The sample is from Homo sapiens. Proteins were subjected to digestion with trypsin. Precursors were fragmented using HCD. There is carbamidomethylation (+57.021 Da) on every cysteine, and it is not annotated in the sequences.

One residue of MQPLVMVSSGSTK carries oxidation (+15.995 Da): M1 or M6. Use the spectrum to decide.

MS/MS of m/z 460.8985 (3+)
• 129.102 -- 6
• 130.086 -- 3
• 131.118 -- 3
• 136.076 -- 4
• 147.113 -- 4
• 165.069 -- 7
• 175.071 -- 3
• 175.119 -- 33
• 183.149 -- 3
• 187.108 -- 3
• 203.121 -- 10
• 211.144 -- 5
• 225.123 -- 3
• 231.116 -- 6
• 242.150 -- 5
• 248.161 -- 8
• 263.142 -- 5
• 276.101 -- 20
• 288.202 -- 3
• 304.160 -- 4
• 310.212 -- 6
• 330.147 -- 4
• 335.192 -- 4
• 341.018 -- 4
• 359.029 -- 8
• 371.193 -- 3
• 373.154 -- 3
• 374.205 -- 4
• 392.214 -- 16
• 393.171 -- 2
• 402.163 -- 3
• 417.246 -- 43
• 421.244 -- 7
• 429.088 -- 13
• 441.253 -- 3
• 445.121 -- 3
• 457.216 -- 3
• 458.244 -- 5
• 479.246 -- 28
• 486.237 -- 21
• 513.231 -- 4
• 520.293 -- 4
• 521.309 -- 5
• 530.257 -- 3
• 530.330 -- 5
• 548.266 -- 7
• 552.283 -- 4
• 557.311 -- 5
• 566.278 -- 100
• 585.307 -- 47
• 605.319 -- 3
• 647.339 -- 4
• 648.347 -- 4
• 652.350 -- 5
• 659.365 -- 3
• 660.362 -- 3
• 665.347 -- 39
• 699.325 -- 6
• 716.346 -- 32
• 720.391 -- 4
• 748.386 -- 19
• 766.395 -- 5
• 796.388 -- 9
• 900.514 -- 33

The site turns out to be M1: M(+15.99)QPLVMVSSGSTK. Ion evidence (b2 at 276.101, b4 at 486.237 and b5 at 585.307) fits M1, not M6.

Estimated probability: 99%
Annotation: [(129.102, "y1-H2O"), (130.086, "y1-NH3"), (147.113, "y1"), (175.071, "int. SS"), (183.149, "int. PL-CO"), (187.108, "int. VS"), (203.121, "int. VM-CO"), (211.144, "int. PL"), (231.116, "int. VM"), (248.161, "y2"), (276.101, "b2"), (310.212, "int. PLV"), (335.192, "y3"), (373.154, "b3"), (374.205, "y4-H2O"), (392.214, "y4"), (441.253, "int. PLVM"), (458.244, "a4"), (479.246, "y5"), (486.237, "b4"), (521.309, "b5-CH4SO"), (548.266, "y6-H2O"), (557.311, "a5"), (566.278, "y6"), (585.307, "b5"), (647.339, "y7-H2O"), (652.350, "b6-CH4SO"), (665.347, "y7"), (699.325, "b6-NH3"), (716.346, "b6"), (796.388, "y8")]